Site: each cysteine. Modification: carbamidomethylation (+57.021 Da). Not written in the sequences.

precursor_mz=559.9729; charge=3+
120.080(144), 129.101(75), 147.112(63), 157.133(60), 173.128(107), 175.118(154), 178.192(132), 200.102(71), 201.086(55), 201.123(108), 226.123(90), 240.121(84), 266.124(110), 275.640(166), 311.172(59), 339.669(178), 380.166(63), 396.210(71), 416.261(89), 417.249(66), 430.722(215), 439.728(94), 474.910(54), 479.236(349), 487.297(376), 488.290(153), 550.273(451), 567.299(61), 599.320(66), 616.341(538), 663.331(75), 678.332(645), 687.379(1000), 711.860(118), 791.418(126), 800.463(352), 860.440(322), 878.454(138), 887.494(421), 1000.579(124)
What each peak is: 173.128 int LS-CO | 175.118 y1 | 200.102 int AQ | 201.086 int AE | 201.123 int LS | 240.121 b4 2+ | 266.124 b2 | 275.640 b5 2+ | 339.669 b6 2+ | 380.166 b3 | 396.210 b7 2+ | 416.261 y3 | 430.722 b8-H2O 2+ | 439.728 b8 2+ | 479.236 b4 | 487.297 y4 | 550.273 b5 | 599.320 y5-NH3 | 616.341 y5 | 678.332 b6 | 687.379 y6 | 791.418 b7 | 800.463 y7 | 860.440 b8-H2O | 878.454 b8 | 887.494 y8 | 1000.579 y9
What it could be:
  HQNVAQLSLAEAQLR, very strong
Calculated monoisotopic mass: 1676.8958 Da
Bond coverage: 12 of 14
Protein: Fermitin family homolog 3 (FERMT3, Q86UX7)
Protein positions: 528-542
Species: Homo sapiens
Cleavage: one end was not made by the enzyme

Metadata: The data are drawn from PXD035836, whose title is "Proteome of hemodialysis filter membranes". The sample analysed here came from Homo sapiens. Sample conditions: material: hemodialysis membrane eluate; clinical group: end stage renal disease; treatment: hemodialysis; extract: chaotropic buffer elution; method: Orbitrap Fusion Lumos. The protease used was trypsin. These are HCD spectra.